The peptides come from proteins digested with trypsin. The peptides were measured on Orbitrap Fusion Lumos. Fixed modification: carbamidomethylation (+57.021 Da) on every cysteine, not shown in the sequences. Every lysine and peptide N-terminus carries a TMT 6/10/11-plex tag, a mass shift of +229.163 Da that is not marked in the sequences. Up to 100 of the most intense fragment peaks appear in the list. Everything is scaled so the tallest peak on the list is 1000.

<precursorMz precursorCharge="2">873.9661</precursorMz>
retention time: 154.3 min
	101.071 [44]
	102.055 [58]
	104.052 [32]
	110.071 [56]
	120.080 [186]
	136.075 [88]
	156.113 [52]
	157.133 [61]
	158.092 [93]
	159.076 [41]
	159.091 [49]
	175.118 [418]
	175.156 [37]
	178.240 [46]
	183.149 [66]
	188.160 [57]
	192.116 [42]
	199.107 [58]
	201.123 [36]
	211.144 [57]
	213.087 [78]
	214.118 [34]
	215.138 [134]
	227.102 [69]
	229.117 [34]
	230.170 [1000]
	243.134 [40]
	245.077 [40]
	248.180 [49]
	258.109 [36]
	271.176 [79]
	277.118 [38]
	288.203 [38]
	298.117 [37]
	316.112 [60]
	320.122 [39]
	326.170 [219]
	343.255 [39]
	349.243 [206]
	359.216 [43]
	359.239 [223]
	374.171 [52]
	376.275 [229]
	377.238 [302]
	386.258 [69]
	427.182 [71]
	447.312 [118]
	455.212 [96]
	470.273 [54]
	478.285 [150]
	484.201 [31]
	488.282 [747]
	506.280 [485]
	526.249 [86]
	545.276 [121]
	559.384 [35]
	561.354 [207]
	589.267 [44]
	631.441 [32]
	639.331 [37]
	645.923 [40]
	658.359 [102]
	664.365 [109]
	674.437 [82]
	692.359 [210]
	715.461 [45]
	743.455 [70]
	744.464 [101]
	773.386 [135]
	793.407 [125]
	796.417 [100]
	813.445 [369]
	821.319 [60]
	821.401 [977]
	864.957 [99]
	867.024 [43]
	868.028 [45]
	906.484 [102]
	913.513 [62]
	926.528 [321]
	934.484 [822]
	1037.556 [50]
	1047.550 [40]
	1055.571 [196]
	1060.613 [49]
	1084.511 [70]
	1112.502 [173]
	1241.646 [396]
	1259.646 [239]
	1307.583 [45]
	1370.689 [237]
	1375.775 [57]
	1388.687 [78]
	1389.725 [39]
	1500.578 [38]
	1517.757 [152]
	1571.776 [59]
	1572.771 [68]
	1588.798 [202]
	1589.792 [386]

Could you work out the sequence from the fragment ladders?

For precursor m/z 873.9661 and charge 2+: neutral mass 1745.918 Da.

y series (read from the C-terminus; start 19.018, water plus a proton):
y1 175.118: +156.100 = R
y2 288.203: +113.085 = L/I
y3 359.239: +71.036 = A
y4 488.282: +129.043 = E
y 813.445: +325.163 = residues left unassigned
y 926.528: +113.083 = L/I
y 1055.571: +129.043 = E
y 1241.646: +186.075 = W
y 1370.689: +129.043 = E
The whole peptide (MH+) lies 376.24 above the last y ion, matching F with the terminal +229.16

Here is the b series, read from the N-terminus and starting from a proton (1.007):
b1 377.238: +376.231 = F with the terminal +229.16
b2 506.280: +129.042 = E
b3 692.359: +186.079 = W
b4 821.401: +129.042 = E
b5 934.484: +113.083 = L/I
b 1259.646: +325.162 = residues left unassigned
b 1388.687: +129.041 = E
Taking water and the last b ion from MH+ leaves 340.23 = residues left unassigned

These steps get as far as FEWEL[325.162]EALR, leaving the gaps open. Any L could be I.

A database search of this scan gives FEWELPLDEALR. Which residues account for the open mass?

PLD weighs 325.164, for the gap of 325.162.
Whole peptide: calculated 1745.919 Da, measured 1745.918.

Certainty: 99%
Assigned peaks: imm E (102.055), imm F (120.080), y1-NH3 (158.092), imm W (159.091), y1 (175.118), int. LP-CO (183.149), int. LD-CO (201.123), int. LP (211.144), int. EL-CO (215.138), int. LD (229.117), cleaved tag (230.170), int. EL (243.134), int. DE (245.077), y2-NH3 (271.176), y2 (288.203), int. DEA (316.112), int. PLD (326.170), a1 (349.243), y3 (359.239), b1 (377.238), int. PLDE (455.212), y4-H2O (470.273), a2 (478.285), y4 (488.282), b2 (506.280), int. PLDEA (526.249), int. PLDEAL (639.331), a3 (664.365), b3 (692.359), a4 (793.407), y7-NH3 (796.417), y7 (813.445), b4 (821.401), parent-H2O 2+ (864.957), a5 (906.484), y8 (926.528), b5 (934.484), y9-H2O (1037.556), y9 (1055.571), y10 (1241.646), b8 (1259.646), y11 (1370.689), b9 (1388.687)